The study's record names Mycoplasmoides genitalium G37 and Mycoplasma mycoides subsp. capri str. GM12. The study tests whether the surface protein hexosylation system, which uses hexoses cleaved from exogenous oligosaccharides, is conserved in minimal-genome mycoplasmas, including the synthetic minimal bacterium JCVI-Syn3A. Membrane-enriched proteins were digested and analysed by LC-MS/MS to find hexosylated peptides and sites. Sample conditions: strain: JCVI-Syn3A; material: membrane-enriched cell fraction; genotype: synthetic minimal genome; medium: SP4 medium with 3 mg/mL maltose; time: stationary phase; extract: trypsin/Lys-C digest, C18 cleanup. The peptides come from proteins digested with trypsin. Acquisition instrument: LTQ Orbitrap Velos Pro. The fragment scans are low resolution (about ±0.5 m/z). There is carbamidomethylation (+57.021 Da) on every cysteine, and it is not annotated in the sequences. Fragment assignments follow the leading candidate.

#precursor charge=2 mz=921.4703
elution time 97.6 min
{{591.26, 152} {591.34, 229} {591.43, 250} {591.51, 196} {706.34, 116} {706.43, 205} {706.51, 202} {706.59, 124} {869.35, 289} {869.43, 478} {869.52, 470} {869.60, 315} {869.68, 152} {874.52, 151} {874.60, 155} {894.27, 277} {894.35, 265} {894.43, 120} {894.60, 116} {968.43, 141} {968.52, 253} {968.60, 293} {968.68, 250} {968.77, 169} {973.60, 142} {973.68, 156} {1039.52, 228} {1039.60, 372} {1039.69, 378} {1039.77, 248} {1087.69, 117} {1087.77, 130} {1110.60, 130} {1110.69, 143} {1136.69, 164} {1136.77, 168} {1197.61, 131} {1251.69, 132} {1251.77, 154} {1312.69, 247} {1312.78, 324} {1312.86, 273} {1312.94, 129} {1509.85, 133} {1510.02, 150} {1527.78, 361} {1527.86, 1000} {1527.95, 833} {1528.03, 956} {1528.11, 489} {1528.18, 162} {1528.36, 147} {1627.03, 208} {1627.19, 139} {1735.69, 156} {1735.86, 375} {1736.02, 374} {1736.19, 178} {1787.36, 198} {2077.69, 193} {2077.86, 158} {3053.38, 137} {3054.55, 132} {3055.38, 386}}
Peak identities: y5 at 591.43; y6 at 706.43; y7 at 869.43; y8 at 968.60; y9 at 1039.69; y10 at 1110.69; y11 at 1197.61; y12 at 1312.78; b9 at 874.60; b10 at 973.68; b11 at 1136.77; b12 at 1251.77
Best hit: FGILVDSAAVYDPAEFK [0.90]
Modified residues: none
Chemical formula: C87H128N18O26
Calculated monoisotopic mass: 1840.9247 Da
Precursor error: +0.7 ppm
Intensity explained: 18%
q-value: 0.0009
Protein match: EDD, DegV family domain protein (TS59_0755, A0AAE2EHU8)
Position in protein: 3-19